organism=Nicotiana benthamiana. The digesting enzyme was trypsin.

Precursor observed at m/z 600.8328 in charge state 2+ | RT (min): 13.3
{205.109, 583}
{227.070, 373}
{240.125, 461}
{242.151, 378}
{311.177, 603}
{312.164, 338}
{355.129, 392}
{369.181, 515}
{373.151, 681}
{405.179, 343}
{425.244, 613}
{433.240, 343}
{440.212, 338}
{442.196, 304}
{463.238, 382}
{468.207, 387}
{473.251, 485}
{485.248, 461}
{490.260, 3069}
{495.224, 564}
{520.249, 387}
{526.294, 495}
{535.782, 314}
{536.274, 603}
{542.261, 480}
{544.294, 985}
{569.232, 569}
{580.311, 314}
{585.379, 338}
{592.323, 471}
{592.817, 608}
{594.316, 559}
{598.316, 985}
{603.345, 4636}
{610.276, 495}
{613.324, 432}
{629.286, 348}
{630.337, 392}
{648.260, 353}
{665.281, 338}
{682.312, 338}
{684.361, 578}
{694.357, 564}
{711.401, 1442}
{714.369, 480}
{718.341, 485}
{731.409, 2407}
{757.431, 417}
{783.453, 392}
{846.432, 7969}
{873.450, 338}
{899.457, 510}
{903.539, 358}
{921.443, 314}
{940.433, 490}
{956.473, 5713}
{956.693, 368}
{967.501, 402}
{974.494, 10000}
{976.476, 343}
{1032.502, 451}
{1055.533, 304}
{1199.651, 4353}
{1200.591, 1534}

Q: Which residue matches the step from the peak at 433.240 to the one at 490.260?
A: Gap of 57.020 observed, consistent with residue mass 57.021 for glycine (G).

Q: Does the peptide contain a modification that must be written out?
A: Negative.

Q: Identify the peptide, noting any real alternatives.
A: LLQDQLGSAQK [secure, 99%]

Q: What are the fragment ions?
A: 433.24: y4; 490.26: y5; 603.35: y6; 731.41: y7; 846.43: y8; 974.49: y9; 544.29: y10++; 598.32: b5; 711.40: b6; 714.37: y7-NH3; 956.47: y9-H2O; 535.78: y10-NH3++; 580.31: b5-H2O; 592.32: precursor-NH3++; 242.15: LQ internal